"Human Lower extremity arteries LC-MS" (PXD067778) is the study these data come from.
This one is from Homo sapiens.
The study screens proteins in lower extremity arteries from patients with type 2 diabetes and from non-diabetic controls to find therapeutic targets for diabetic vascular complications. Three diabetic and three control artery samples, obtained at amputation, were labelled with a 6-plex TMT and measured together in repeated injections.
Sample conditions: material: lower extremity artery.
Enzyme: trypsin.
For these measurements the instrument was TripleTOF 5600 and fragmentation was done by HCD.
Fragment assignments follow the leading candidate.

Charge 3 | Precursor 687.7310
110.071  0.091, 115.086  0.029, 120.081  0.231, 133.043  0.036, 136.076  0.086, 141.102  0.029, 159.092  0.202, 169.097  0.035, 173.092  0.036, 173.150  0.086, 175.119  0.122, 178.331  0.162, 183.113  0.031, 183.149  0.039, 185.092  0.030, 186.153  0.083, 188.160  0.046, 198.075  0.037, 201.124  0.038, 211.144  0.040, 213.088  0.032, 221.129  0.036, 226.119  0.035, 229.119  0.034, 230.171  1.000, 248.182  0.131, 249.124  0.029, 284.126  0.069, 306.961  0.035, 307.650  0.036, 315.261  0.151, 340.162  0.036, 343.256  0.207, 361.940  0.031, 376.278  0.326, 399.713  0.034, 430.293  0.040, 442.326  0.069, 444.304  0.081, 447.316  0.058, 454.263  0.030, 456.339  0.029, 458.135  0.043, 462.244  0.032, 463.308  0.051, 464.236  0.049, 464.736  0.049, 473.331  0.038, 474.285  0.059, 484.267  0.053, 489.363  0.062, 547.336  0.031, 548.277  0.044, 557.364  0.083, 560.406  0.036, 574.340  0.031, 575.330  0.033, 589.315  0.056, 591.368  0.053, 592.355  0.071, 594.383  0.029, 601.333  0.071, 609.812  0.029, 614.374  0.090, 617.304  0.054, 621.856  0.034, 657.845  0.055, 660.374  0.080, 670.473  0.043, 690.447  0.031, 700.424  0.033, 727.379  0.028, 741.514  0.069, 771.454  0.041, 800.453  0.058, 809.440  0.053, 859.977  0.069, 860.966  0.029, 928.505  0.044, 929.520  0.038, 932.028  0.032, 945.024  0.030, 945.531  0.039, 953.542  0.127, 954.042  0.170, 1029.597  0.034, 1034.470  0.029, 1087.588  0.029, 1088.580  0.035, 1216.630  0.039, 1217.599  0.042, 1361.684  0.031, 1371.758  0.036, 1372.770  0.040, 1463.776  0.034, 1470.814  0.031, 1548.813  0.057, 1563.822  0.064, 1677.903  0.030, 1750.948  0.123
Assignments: -
Potential peptides: no peptide assigned
Measured neutral mass: 2060.171 Da